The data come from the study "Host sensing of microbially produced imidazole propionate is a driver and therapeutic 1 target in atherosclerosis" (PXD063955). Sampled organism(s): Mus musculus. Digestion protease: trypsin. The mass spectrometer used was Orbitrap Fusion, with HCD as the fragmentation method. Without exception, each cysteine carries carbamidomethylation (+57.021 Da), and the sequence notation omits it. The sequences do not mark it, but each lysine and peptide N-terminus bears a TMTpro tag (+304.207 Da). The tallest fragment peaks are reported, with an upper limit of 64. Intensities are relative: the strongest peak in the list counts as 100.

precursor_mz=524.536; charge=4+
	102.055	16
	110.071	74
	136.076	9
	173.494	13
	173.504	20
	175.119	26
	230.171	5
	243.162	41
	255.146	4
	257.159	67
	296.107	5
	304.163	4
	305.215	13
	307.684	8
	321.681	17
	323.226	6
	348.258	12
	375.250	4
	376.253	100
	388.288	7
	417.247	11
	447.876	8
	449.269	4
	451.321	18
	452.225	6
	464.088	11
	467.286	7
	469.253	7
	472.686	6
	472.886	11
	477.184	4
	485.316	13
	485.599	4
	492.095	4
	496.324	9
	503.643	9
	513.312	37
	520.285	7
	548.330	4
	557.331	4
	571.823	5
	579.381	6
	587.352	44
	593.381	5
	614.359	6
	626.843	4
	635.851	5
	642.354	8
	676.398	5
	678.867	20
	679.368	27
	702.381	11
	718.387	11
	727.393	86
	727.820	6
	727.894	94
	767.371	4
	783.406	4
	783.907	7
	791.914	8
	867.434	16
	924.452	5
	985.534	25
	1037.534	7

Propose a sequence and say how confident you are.
AHEPSQRPSVDGILER
Certainty: very high

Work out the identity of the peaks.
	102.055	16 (imm E)
	110.071	74 (imm H)
	136.076	9 (?)
	173.494	13 (?)
	173.504	20 (?)
	175.119	26 (y1)
	230.171	5 (?)
	243.162	41 (?)
	255.146	4 (?)
	257.159	67 (b2^2)
	296.107	5 (?)
	304.163	4 (y2)
	305.215	13 (whole tag)
	307.684	8 (?)
	321.681	17 (b3^2)
	323.226	6 (?)
	348.258	12 (a1)
	375.250	4 (?)
	376.253	100 (b1)
	388.288	7 (?)
	417.247	11 (y3)
	447.876	8 (?)
	449.269	4 (?)
	451.321	18 (?)
	452.225	6 (?)
	464.088	11 (?)
	467.286	7 (?)
	469.253	7 (int PSQR)
	472.686	6 (?)
	472.886	11 (?)
	477.184	4 (?)
	485.316	13 (a2)
	485.599	4 (?)
	492.095	4 (?)
	496.324	9 (?)
	503.643	9 (?)
	513.312	37 (b2)
	520.285	7 (p-NH3^4)
	548.330	4 (?)
	557.331	4 (?)
	571.823	5 (?)
	579.381	6 (?)
	587.352	44 (y5)
	593.381	5 (?)
	614.359	6 (a3)
	626.843	4 (y11-NH3^2)
	635.851	5 (?)
	642.354	8 (b3)
	676.398	5 (?)
	678.867	20 (y12^2)
	679.368	27 (y12^2 iso1)
	702.381	11 (y6)
	718.387	11 (y13-H2O^2)
	727.393	86 (y13^2)
	727.820	6 (?)
	727.894	94 (y13^2 iso1)
	767.371	4 (?)
	783.406	4 (b12^2)
	783.907	7 (b12^2 iso1)
	791.914	8 (y14^2)
	867.434	16 (?)
	924.452	5 (?)
	985.534	25 (y9)
	1037.534	7 (?)

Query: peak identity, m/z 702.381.
The m/z 702.381 peak is y6, meaning the last 6 residues (DGILER), charge 1+.

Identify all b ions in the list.
b1, b2, b3 and b12.

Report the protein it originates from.
Isoform 2 of Mixed lineage kinase domain-like protein (Mlkl, Q9D2Y4-2), residues 437 to 452.